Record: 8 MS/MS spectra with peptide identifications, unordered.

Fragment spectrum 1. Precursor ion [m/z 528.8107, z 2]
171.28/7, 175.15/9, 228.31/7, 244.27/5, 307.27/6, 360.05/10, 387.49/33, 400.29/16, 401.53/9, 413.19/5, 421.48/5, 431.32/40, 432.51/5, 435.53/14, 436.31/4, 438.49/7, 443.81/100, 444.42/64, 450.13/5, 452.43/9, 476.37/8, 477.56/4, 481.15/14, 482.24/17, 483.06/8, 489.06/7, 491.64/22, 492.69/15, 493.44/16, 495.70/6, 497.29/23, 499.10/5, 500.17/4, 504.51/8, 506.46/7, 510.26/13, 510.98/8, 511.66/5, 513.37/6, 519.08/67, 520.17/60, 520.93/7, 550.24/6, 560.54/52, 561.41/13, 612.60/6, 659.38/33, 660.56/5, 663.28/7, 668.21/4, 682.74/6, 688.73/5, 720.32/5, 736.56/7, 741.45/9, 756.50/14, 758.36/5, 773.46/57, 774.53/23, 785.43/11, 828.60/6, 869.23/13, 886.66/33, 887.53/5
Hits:
#1 AVINVEAGKR	secure
Modifications: none | Bond coverage: 7 of 9
Fragment matches:
171.28/7 "b2", 175.15/9 "y1", 228.31/7 "?", 244.27/5 "?", 307.27/6 "?", 360.05/10 "?", 387.49/33 "y7^2", 400.29/16 "?", 401.53/9 "?", 413.19/5 "?", 421.48/5 "?", 431.32/40 "y4", 432.51/5 "y4 M+1", 435.53/14 "?", 436.31/4 "?", 438.49/7 "?", 443.81/100 "y8^2", 444.42/64 "?", 450.13/5 "?", 452.43/9 "?", 476.37/8 "?", 477.56/4 "?", 481.15/14 "?", 482.24/17 "?", 483.06/8 "?", 489.06/7 "?", 491.64/22 "?", 492.69/15 "?", 493.44/16 "y9^2", 495.70/6 "?", 497.29/23 "b5", 499.10/5 "?", 500.17/4 "?", 504.51/8 "?", 506.46/7 "?", 510.26/13 "?", 510.98/8 "?", 511.66/5 "?", 513.37/6 "?", 519.08/67 "?", 520.17/60 "?", 520.93/7 "?", 550.24/6 "?", 560.54/52 "y5", 561.41/13 "y5 M+1", 612.60/6 "?", 659.38/33 "y6", 660.56/5 "y6 M+1", 663.28/7 "?", 668.21/4 "?", 682.74/6 "?", 688.73/5 "?", 720.32/5 "?", 736.56/7 "?", 741.45/9 "?", 756.50/14 "y7-NH3", 758.36/5 "?", 773.46/57 "y7", 774.53/23 "y7 M+1", 785.43/11 "?", 828.60/6 "?", 869.23/13 "?", 886.66/33 "y8", 887.53/5 "y8 M+1"

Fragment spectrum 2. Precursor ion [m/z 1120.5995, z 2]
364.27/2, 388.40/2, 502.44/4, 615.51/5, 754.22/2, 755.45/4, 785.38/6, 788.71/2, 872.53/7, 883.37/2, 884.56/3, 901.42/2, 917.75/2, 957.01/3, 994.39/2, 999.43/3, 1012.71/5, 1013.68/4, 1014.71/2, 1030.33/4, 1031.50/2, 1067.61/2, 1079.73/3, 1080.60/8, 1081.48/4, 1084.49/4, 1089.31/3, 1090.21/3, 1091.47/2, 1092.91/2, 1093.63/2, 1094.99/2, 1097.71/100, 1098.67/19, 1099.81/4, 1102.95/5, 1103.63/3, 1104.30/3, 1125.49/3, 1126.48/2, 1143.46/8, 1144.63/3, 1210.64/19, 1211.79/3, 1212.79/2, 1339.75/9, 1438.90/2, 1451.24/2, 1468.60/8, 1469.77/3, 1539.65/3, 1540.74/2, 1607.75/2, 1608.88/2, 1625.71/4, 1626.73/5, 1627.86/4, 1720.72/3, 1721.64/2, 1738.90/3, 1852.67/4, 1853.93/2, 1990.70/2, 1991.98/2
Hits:
#1 LITNTASAEELPQSGLINGVGR	secure
Modifications: none | Bond coverage: 11 of 21
Fragment matches:
364.27/2 "?", 388.40/2 "?", 502.44/4 "y5", 615.51/5 "y6", 754.22/2 "b8-H2O", 755.45/4 "b8-NH3", 785.38/6 "y8", 788.71/2 "?", 872.53/7 "y9", 883.37/2 "b9-H2O", 884.56/3 "?", 901.42/2 "b9", 917.75/2 "?", 957.01/3 "y19^2", 994.39/2 "?", 999.43/3 "?", 1012.71/5 "?", 1013.68/4 "?", 1014.71/2 "?", 1030.33/4 "b10", 1031.50/2 "b10 M+1", 1067.61/2 "?", 1079.73/3 "?", 1080.60/8 "y11-NH3", 1081.48/4 "y11-NH3 M+1", 1084.49/4 "?", 1089.31/3 "?", 1090.21/3 "?", 1091.47/2 "?", 1092.91/2 "?", 1093.63/2 "?", 1094.99/2 "?", 1097.71/100 "y11", 1098.67/19 "y11 M+1", 1099.81/4 "?", 1102.95/5 "?", 1103.63/3 "?", 1104.30/3 "?", 1125.49/3 "b11-H2O", 1126.48/2 "?", 1143.46/8 "b11", 1144.63/3 "b11 M+1", 1210.64/19 "y12", 1211.79/3 "y12 M+1", 1212.79/2 "?", 1339.75/9 "y13", 1438.90/2 "?", 1451.24/2 "?", 1468.60/8 "y14", 1469.77/3 "y14 M+1", 1539.65/3 "y15", 1540.74/2 "y15 M+1", 1607.75/2 "b16-H2O", 1608.88/2 "?", 1625.71/4 "b16", 1626.73/5 "y16", 1627.86/4 "y16 M+1", 1720.72/3 "b17-H2O", 1721.64/2 "b17-H2O M+1", 1738.90/3 "b17", 1852.67/4 "?", 1853.93/2 "?", 1990.70/2 "?", 1991.98/2 "b20-NH3"

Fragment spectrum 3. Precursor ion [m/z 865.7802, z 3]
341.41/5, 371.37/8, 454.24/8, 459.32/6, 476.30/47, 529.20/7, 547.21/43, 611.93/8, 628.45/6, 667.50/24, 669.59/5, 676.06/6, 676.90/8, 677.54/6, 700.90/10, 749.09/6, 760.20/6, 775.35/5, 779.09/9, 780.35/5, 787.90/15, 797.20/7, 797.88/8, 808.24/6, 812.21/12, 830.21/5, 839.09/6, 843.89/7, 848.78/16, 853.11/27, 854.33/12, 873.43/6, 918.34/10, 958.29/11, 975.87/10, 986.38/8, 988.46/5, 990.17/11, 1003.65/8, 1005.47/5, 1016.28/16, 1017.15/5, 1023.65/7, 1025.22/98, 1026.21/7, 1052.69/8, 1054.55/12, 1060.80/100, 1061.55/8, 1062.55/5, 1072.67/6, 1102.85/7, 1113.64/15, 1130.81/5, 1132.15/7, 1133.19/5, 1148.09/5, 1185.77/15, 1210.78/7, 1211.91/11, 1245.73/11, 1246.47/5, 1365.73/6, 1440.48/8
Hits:
#1 DGLSVPLKLVDNVLQEDNVADGER	probable
Modifications: none | Bond coverage: 5 of 23
Fragment matches:
341.41/5 "?", 371.37/8 "?", 454.24/8 "b5-H2O", 459.32/6 "y4-NH3", 476.30/47 "y4", 529.20/7 "?", 547.21/43 "y5", 611.93/8 "?", 628.45/6 "y6-H2O", 667.50/24 "?", 669.59/5 "?", 676.06/6 "b13^2", 676.90/8 "?", 677.54/6 "?", 700.90/10 "?", 749.09/6 "?", 760.20/6 "?", 775.35/5 "?", 779.09/9 "?", 780.35/5 "?", 787.90/15 "?", 797.20/7 "?", 797.88/8 "?", 808.24/6 "?", 812.21/12 "?", 830.21/5 "?", 839.09/6 "?", 843.89/7 "?", 848.78/16 "?", 853.11/27 "?", 854.33/12 "?", 873.43/6 "?", 918.34/10 "b17^2", 958.29/11 "?", 975.87/10 "b18^2", 986.38/8 "?", 988.46/5 "?", 990.17/11 "?", 1003.65/8 "?", 1005.47/5 "?", 1016.28/16 "b19-H2O^2", 1017.15/5 "?", 1023.65/7 "?", 1025.22/98 "b19^2", 1026.21/7 "?", 1052.69/8 "?", 1054.55/12 "?", 1060.80/100 "b20^2", 1061.55/8 "?", 1062.55/5 "?", 1072.67/6 "?", 1102.85/7 "?", 1113.64/15 "?", 1130.81/5 "?", 1132.15/7 "?", 1133.19/5 "?", 1148.09/5 "?", 1185.77/15 "?", 1210.78/7 "?", 1211.91/11 "?", 1245.73/11 "y11", 1246.47/5 "?", 1365.73/6 "?", 1440.48/8 "?"

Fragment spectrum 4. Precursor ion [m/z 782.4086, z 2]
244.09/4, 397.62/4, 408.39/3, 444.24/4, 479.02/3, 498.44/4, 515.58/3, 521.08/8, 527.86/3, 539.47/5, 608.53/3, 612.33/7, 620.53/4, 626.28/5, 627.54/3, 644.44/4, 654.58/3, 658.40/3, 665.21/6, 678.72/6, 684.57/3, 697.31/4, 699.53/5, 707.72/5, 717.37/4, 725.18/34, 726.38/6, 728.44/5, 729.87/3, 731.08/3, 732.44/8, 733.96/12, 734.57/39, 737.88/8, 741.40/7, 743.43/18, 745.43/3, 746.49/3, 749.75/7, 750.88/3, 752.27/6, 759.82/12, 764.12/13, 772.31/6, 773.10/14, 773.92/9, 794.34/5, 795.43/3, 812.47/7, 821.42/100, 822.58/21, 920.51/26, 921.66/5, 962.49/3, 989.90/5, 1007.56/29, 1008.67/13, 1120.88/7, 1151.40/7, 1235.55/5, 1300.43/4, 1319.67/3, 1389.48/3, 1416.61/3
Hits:
#1 VTQDLSVSPIYDAR	secure
Modifications: none | Bond coverage: 5 of 13
Fragment matches:
244.09/4 "?", 397.62/4 "?", 408.39/3 "?", 444.24/4 "b4", 479.02/3 "?", 498.44/4 "?", 515.58/3 "?", 521.08/8 "?", 527.86/3 "?", 539.47/5 "?", 608.53/3 "?", 612.33/7 "?", 620.53/4 "?", 626.28/5 "b6-H2O", 627.54/3 "?", 644.44/4 "b6", 654.58/3 "?", 658.40/3 "?", 665.21/6 "?", 678.72/6 "?", 684.57/3 "?", 697.31/4 "?", 699.53/5 "?", 707.72/5 "?", 717.37/4 "y6-NH3", 725.18/34 "?", 726.38/6 "?", 728.44/5 "?", 729.87/3 "?", 731.08/3 "?", 732.44/8 "?", 733.96/12 "?", 734.57/39 "y6", 737.88/8 "?", 741.40/7 "?", 743.43/18 "b7", 745.43/3 "?", 746.49/3 "?", 749.75/7 "?", 750.88/3 "?", 752.27/6 "?", 759.82/12 "?", 764.12/13 "?", 772.31/6 "?", 773.10/14 "p-H2O^2", 773.92/9 "?", 794.34/5 "?", 795.43/3 "?", 812.47/7 "b8-H2O", 821.42/100 "y7", 822.58/21 "y7 M+1", 920.51/26 "y8", 921.66/5 "y8 M+1", 962.49/3 "?", 989.90/5 "?", 1007.56/29 "y9", 1008.67/13 "y9 M+1", 1120.88/7 "?", 1151.40/7 "?", 1235.55/5 "?", 1300.43/4 "?", 1319.67/3 "?", 1389.48/3 "?", 1416.61/3 "?"

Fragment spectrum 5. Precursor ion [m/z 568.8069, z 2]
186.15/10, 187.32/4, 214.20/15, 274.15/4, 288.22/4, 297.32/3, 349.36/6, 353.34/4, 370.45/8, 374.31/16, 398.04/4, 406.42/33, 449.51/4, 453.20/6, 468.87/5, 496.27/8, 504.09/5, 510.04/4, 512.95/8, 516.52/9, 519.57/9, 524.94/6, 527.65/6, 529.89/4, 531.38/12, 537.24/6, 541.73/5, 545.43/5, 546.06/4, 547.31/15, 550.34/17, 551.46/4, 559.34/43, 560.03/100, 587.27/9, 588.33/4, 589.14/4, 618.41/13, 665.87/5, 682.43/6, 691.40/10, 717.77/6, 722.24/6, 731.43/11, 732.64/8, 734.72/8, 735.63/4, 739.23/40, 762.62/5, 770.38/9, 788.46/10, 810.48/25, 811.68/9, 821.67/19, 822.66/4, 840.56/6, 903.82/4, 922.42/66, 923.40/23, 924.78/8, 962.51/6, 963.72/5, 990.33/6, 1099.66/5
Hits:
#1 AAALAGYLGSSR	secure
Modifications: none | Bond coverage: 8 of 11
Fragment matches:
186.15/10 "a3", 187.32/4 "?", 214.20/15 "b3", 274.15/4 "?", 288.22/4 "?", 297.32/3 "?", 349.36/6 "y3", 353.34/4 "?", 370.45/8 "y7^2 or a5", 374.31/16 "?", 398.04/4 "?", 406.42/33 "?", 449.51/4 "?", 453.20/6 "?", 468.87/5 "?", 496.27/8 "?", 504.09/5 "?", 510.04/4 "?", 512.95/8 "?", 516.52/9 "?", 519.57/9 "?", 524.94/6 "?", 527.65/6 "?", 529.89/4 "?", 531.38/12 "?", 537.24/6 "?", 541.73/5 "?", 545.43/5 "?", 546.06/4 "?", 547.31/15 "?", 550.34/17 "?", 551.46/4 "?", 559.34/43 "?", 560.03/100 "p-H2O^2", 587.27/9 "?", 588.33/4 "?", 589.14/4 "?", 618.41/13 "b7", 665.87/5 "?", 682.43/6 "y6", 691.40/10 "?", 717.77/6 "?", 722.24/6 "?", 731.43/11 "b8", 732.64/8 "?", 734.72/8 "?", 735.63/4 "?", 739.23/40 "y7", 762.62/5 "?", 770.38/9 "?", 788.46/10 "b9", 810.48/25 "y8", 811.68/9 "?", 821.67/19 "?", 822.66/4 "?", 840.56/6 "?", 903.82/4 "?", 922.42/66 "?", 923.40/23 "?", 924.78/8 "?", 962.51/6 "b11", 963.72/5 "?", 990.33/6 "?", 1099.66/5 "?"

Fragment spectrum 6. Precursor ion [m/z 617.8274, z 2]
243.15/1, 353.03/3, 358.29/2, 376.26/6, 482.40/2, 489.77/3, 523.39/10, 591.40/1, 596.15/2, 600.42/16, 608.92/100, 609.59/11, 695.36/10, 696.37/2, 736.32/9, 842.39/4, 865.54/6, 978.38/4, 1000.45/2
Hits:
#1 QQLENVFGTAK	secure
Modifications: none | Bond coverage: 5 of 10
Fragment matches:
243.15/1 "?", 353.03/3 "b3-NH3", 358.29/2 "y4-H2O", 376.26/6 "y4", 482.40/2 "b4-NH3", 489.77/3 "y9^2", 523.39/10 "y5", 591.40/1 "?", 596.15/2 "?", 600.42/16 "?", 608.92/100 "p-H2O^2", 609.59/11 "?", 695.36/10 "b6-NH3", 696.37/2 "b6-NH3 M+1", 736.32/9 "y7", 842.39/4 "b7-NH3", 865.54/6 "y8", 978.38/4 "y9", 1000.45/2 "b9-NH3"

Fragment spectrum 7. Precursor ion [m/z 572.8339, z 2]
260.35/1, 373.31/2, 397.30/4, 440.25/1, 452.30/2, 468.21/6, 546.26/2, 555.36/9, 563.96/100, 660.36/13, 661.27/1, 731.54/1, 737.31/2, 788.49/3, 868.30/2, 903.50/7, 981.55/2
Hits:
#1 QIDGASTVLLK	secure
Modifications: none | Bond coverage: 4 of 10
Fragment matches:
260.35/1 "?", 373.31/2 "y3", 397.30/4 "b4-NH3", 440.25/1 "?", 452.30/2 "?", 468.21/6 "b5-NH3", 546.26/2 "?", 555.36/9 "y5-H2O", 563.96/100 "p-H2O^2", 660.36/13 "y6", 661.27/1 "y6 M+1", 731.54/1 "?", 737.31/2 "?", 788.49/3 "y8", 868.30/2 "?", 903.50/7 "y9", 981.55/2 "b10-NH3"

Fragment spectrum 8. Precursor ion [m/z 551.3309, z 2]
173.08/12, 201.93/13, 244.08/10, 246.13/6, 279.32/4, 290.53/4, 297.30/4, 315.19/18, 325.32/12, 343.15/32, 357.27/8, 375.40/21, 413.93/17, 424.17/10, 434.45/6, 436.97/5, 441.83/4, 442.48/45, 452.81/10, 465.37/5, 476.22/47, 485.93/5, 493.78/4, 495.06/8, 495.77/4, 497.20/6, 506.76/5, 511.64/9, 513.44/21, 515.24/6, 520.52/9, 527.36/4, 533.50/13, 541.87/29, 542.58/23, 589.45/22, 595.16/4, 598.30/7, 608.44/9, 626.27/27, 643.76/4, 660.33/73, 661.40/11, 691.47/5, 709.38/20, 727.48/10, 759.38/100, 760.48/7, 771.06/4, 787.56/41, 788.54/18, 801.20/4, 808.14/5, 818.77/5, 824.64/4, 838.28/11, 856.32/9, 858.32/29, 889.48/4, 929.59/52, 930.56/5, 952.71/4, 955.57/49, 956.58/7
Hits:
#1 TAAVVALTEVK	secure
Modifications: none | Bond coverage: 9 of 10
Fragment matches:
173.08/12 "b2", 201.93/13 "?", 244.08/10 "b3", 246.13/6 "y2", 279.32/4 "?", 290.53/4 "?", 297.30/4 "?", 315.19/18 "a4", 325.32/12 "b4-H2O", 343.15/32 "b4", 357.27/8 "y3-H2O", 375.40/21 "y3", 413.93/17 "?", 424.17/10 "b5-H2O", 434.45/6 "?", 436.97/5 "?", 441.83/4 "?", 442.48/45 "b5", 452.81/10 "?", 465.37/5 "y9^2", 476.22/47 "y4", 485.93/5 "?", 493.78/4 "?", 495.06/8 "?", 495.77/4 "?", 497.20/6 "?", 506.76/5 "?", 511.64/9 "?", 513.44/21 "b6", 515.24/6 "?", 520.52/9 "?", 527.36/4 "?", 533.50/13 "?", 541.87/29 "?", 542.58/23 "p-H2O^2", 589.45/22 "y5", 595.16/4 "?", 598.30/7 "?", 608.44/9 "b7-H2O", 626.27/27 "b7", 643.76/4 "?", 660.33/73 "y6", 661.40/11 "y6 M+1", 691.47/5 "?", 709.38/20 "b8-H2O", 727.48/10 "b8", 759.38/100 "y7", 760.48/7 "y7 M+1", 771.06/4 "?", 787.56/41 "?", 788.54/18 "?", 801.20/4 "?", 808.14/5 "?", 818.77/5 "?", 824.64/4 "?", 838.28/11 "?", 856.32/9 "b9", 858.32/29 "y8", 889.48/4 "?", 929.59/52 "y9", 930.56/5 "y9 M+1", 952.71/4 "?", 955.57/49 "b10", 956.58/7 "b10 M+1"

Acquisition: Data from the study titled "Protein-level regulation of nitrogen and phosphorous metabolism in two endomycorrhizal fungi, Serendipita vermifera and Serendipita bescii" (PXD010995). The sample derives from Serendipita vermifera MAFF 305830. The peptides result from digestion with trypsin. Fragment m/z values are accurate only to about 0.5.